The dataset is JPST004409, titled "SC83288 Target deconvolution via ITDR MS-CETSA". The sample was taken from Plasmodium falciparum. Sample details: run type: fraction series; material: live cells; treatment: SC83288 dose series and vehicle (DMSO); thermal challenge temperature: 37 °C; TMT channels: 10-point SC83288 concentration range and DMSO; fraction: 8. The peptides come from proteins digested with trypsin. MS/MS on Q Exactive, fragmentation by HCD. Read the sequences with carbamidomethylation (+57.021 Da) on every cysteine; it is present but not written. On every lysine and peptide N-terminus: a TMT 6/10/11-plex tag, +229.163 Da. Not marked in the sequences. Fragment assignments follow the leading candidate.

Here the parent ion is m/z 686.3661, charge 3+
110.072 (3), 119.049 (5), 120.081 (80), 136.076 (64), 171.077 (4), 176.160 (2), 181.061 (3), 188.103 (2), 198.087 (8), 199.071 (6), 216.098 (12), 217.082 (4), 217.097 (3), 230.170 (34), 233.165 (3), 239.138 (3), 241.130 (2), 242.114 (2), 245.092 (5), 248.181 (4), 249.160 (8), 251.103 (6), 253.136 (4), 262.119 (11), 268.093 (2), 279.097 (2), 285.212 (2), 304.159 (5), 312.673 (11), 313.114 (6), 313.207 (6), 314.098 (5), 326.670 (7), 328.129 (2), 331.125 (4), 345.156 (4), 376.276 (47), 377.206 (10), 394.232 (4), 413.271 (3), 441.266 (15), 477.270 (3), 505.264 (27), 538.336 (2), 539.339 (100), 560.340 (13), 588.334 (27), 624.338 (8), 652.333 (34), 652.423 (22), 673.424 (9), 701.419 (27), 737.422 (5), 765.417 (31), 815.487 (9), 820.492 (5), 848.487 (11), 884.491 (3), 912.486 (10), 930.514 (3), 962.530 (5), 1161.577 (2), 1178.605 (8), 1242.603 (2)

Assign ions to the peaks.
539.339	y2
120.081	imm(F)
136.076	imm(Y)
376.276	y1
652.333	b3
230.170	whole tag
765.417	b4
505.264	b2
588.334	b3-CH4SO
701.419	b4-CH4SO
652.423	y3
441.266	b2-CH4SO
216.098	NT internal
848.487	b5-CH4SO
262.119	FN internal
377.206	b1
912.486	b5
815.487	y4
198.087	NT-H2O internal
1178.605	b8-CH4SO
624.338	a3
199.071	TD-H2O internal
313.114	NTD-H2O internal
251.103	DY-CO internal
962.530	b6-CH4SO
737.422	a4
217.082	TD internal
331.125	NTD internal
930.514	y5
477.270	a2
884.491	a5
188.103	NT-CO internal
1242.603	b8
279.097	DY internal

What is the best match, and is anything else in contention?
M(+15.99)QFLFNTDYIYK (secure)

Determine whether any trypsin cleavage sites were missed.
No.

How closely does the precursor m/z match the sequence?
Error in ppm: +0.9 (calculated m/z 686.3655).